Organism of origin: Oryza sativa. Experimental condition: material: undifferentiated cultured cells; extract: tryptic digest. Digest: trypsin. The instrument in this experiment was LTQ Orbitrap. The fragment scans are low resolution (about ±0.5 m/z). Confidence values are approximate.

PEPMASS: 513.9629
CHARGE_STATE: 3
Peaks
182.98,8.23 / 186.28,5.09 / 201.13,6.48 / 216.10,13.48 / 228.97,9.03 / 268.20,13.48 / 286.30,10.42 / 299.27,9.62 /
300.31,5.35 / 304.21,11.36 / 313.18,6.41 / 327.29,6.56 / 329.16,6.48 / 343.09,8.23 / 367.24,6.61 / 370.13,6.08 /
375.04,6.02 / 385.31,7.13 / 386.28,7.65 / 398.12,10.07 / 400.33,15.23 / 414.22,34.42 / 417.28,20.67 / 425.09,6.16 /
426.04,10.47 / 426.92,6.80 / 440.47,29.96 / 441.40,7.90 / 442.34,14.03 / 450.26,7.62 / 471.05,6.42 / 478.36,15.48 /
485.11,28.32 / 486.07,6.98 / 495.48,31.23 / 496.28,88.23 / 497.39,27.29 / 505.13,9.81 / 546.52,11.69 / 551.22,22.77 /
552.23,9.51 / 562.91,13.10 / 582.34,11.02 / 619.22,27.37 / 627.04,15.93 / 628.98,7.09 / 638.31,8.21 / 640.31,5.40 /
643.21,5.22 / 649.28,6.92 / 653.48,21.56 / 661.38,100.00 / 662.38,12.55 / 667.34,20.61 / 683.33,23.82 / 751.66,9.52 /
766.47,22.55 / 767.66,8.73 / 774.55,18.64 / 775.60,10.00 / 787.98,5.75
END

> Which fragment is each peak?
y2: 304.21
y3: 417.28
y5: 661.38
y6: 774.55
b2: 216.10
b3: 313.18
b6: 582.34
b7: 653.48
b7++: 327.29
b8: 766.47
b9++: 440.47
b12++: 619.22
b4-NH3: 367.24
y5 isotope: 662.38
b8 isotope: 767.66
y6 isotope: 775.60

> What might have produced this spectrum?
SKPAVVALIDELER (confident)

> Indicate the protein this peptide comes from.
Uncharacterized protein (OsJ_12160, A3ALJ8), residues 69 to 82; it is shared, with other genes numbering 1.